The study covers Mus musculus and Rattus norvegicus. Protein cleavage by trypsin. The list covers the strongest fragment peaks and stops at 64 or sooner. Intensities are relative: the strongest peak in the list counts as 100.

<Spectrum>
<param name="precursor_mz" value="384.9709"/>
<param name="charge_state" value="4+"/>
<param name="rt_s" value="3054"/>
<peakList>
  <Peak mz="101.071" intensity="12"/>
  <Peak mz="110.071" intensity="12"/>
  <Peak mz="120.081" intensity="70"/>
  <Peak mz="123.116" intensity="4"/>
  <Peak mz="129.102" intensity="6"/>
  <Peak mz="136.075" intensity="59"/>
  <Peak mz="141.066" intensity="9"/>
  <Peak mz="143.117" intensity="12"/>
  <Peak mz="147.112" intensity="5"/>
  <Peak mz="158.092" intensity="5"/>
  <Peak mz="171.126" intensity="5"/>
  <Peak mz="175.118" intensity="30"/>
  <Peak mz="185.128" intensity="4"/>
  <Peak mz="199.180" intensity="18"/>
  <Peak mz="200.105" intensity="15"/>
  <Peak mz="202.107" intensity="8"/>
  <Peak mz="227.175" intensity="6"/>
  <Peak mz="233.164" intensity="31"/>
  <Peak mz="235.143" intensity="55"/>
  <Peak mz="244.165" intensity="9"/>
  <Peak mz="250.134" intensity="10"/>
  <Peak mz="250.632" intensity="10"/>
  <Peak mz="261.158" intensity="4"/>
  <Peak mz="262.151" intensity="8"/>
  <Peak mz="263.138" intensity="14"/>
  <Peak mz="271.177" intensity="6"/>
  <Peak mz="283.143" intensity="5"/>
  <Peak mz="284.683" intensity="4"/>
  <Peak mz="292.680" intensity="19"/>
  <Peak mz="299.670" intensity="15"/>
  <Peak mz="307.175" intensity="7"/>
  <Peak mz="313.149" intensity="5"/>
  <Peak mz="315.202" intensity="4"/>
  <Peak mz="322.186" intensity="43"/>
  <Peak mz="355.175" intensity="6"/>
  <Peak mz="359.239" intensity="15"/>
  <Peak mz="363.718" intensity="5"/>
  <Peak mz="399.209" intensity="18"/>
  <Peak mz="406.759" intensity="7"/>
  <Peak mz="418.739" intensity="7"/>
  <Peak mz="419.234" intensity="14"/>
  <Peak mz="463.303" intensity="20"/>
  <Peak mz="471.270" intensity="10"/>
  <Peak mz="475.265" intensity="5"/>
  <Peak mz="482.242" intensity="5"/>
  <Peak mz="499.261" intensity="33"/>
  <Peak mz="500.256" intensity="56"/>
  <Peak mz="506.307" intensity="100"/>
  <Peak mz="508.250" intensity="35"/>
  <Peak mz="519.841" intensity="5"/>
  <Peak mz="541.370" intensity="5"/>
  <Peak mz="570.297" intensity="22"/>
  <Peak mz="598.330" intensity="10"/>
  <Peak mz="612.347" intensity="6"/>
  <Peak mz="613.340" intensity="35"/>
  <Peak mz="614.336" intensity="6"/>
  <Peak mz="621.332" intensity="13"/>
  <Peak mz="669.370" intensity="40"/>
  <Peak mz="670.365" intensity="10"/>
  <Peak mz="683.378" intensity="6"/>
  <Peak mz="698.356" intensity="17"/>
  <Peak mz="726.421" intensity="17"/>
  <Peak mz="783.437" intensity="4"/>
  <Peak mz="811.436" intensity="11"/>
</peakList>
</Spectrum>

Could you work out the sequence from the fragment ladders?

The precursor m/z of 384.9709 at charge 4+ translates to a neutral mass of 1535.854 Da.

Reading from the C-terminal end, the y series starts at water plus a proton (19.018):
y1 175.118: +156.100 = R
y2 262.151: +87.033 = S
y3 399.209: +137.058 = H
y4 500.256: +101.047 = T
y5 613.340: +113.084 = L/I
y6 726.421: +113.081 = L/I
End of the y ladder to MH+: 810.44 = an open gap

Beginning at a proton (1.007), read the b ions from the N-terminus:
b? 499.261: +498.254 = an open gap
b? 612.347: +113.086 = L/I
b? 683.378: +71.031 = A
b? 811.436: +128.058 = Q

From these steps alone: (498.254 Da)LAQLLTHSR. I and L are not distinguished.

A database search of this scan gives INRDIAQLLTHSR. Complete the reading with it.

Gap 498.254 -> INRD (498.255)
Whole peptide: calculated 1535.853 Da, measured 1535.854.

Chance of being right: 99%
Annotation:
- 101.071: imm Q
- 110.071: imm H
- 158.092: y1-NH3
- 175.118: y1
- 200.105: y3 2+
- 250.134: b4 2+
- 250.632: y4 2+
- 262.151: y2
- 307.175: y5 2+
- 363.718: y6 2+
- 399.209: y3
- 418.739: y7-H2O 2+
- 419.234: y7-NH3 2+
- 471.270: a4
- 475.265: y12 3+
- 482.242: b4-NH3
- 499.261: b4
- 500.256: y4
- 612.347: b5
- 613.340: y5
- 614.336: y5 isotope
- 683.378: b6
- 726.421: y6
- 783.437: a7
- 811.436: b7